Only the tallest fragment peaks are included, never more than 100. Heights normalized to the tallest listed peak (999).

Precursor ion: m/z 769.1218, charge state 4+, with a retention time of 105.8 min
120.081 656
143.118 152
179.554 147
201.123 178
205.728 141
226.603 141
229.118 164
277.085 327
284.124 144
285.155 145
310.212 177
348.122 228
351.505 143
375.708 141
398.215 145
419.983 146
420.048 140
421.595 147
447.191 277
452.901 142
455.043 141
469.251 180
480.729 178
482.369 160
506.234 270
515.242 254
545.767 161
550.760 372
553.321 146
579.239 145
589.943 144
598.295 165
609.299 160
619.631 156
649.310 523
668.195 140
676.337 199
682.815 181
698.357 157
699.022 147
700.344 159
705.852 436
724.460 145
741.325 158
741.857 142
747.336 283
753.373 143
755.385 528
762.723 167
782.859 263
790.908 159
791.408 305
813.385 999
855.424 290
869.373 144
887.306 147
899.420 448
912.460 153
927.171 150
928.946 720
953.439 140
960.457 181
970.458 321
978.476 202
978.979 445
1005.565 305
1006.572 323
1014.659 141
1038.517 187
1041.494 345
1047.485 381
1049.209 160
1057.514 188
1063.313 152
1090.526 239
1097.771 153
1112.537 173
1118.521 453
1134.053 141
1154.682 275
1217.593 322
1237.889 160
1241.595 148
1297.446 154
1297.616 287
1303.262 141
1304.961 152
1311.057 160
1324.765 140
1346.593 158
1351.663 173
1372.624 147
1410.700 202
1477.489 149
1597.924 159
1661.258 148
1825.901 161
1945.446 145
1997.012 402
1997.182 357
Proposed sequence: RQGLGDADFSAVM(+15.99)EAVLGQAAAEATEAHNK - 99%
Elemental formula: C128H205N39O47S | Calculated monoisotopic mass: 3072.4571 Da | Precursor mass error: +0.3 ppm | Matched intensity: 54% | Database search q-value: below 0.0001 | Species: Chlamydomonas reinhardtii | Order not shown by the fragments: R1-A7, G18-Q19, E23-T25, H28-K30
Peaks accounted for:
y3 398.215
y4 469.251
y5 598.295
y8 899.420
y9 970.458
y10 1041.494
y11 1112.537
y13 1297.616
y13(2+) 649.310
y14 1410.700
y14(2+) 705.852
y15(2+) 755.385
y16(2+) 790.908
y17(2+) 855.424
y18(2+) 928.946
y18(3+) 619.631
y19(2+) 978.476
y20(3+) 676.337
y21(2+) 1057.514
b7 698.357
b8 813.385
b9 960.457
b9(2+) 480.729
b10 1047.485
b11 1118.521
b12 1217.593
b12(2+) 609.299
b13(2+) 682.815
b14(2+) 747.336
b15(2+) 782.859
y9-NH3 953.439
b10-H2O(2+) 515.242
b11-H2O(2+) 550.760
a11 1090.526
internal M(+15.99)E 277.085
internal M(+15.99)EA 348.122
internal AVM(+15.99)E 447.191
imm. F 120.081
y19(2+) iso1 978.979

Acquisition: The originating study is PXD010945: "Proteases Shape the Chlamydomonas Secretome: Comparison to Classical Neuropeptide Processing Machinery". Organism(s): Chlamydomonas reinhardtii. Sample details: material: soluble secretome of mating gametes; extract: SDS-PAGE gel slice, tryptic digest. Proteolysis: trypsin. The measurements were made on Orbitrap Fusion.